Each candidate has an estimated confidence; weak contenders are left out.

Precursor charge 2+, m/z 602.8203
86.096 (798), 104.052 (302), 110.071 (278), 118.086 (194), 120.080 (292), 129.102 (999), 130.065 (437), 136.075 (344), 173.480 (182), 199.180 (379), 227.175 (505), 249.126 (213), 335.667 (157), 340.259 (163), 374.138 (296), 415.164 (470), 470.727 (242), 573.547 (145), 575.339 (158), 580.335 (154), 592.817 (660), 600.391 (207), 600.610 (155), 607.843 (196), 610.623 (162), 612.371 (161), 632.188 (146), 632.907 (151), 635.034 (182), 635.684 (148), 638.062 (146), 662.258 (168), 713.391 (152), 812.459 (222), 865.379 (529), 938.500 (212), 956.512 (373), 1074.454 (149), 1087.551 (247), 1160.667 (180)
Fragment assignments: 86.096 -> imm L/I, 104.052 -> imm M, 118.086 -> y1+, 199.180 -> a2+, 227.175 -> b2+, 249.126 -> y2+, 340.259 -> b3+, 374.138 -> internal-PEM(ox), 713.391 -> b6+, 812.459 -> b7+, 865.379 -> y8+, 938.500 -> b9-H2O+, 956.512 -> b9+, 1087.551 -> b10+
Interpretation: IILPEM(ox)VGSMV
Reliability: firm, 99%
Mods: oxidation on M6
Calculated mass: 1203.6243 Da
Mass error: +1.4 ppm
Share of listed intensity explained: 41%
Cleavages seen: 6 of 10
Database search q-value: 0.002
Residues whose order the peaks leave open: P4-M6, G8-S9

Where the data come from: The sample under study is from Homo sapiens. The sample: run type: fraction series; strain: SK-N-MC expressing HLA-A*02:01; material: cells; health: Ewing sarcoma; treatment: interferon gamma; dose: 100 IU/mL; time: 24 h; extract: HLA class I peptides (bb7.2 immunoprecipitation); fraction: 8. Data were acquired on peptides that had not been treated with a protease. Spectra were recorded on Orbitrap Fusion using HCD fragmentation.